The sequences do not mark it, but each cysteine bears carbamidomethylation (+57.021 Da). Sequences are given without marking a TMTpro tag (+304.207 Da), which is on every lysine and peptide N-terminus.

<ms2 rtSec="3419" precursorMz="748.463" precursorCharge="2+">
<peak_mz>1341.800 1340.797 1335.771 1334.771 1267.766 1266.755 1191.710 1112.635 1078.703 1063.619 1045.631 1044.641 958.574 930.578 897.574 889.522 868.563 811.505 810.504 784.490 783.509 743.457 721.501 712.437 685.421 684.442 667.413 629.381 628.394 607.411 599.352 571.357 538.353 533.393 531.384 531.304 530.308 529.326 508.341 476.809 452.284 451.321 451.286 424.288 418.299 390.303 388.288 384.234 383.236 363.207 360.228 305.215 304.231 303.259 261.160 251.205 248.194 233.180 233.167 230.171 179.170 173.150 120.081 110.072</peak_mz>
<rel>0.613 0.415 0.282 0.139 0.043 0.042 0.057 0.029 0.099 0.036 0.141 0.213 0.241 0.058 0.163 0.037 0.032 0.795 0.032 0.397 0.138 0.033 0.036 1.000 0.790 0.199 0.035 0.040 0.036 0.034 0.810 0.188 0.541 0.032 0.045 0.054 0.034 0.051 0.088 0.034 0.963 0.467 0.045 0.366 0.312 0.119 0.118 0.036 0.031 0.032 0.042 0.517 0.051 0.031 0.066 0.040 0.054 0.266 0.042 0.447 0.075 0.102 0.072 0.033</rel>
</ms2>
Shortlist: {"FFLVFSK": 0.99}
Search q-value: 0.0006
Ion assignments:
immonium F: 120.081
internal-FL-CO: 233.167
internal-FL: 261.160
whole tag: 305.215
internal-FLV: 360.228
y4-NH3++: 384.234
a1: 424.288
y1: 451.321
b1: 452.284
y2: 538.353
a2: 571.357
b2: 599.352
y3-H2O: 667.413
a3: 684.442
y3: 685.421
b3: 712.437
a4: 783.509
y4: 784.490
b4: 811.505
y5: 897.574
a5: 930.578
b5: 958.574
y6: 1044.641

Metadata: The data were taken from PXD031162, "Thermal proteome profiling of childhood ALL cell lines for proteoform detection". Biological source: Homo sapiens. Conditions of this sample: material: cells; health: childhood B cell precursor acute lymphoblastic leukemia; extract: soluble protein after heat treatment; fraction: 56. Enzyme used for proteolysis: trypsin. Instrument = Q Exactive HF; fragmentation = HCD.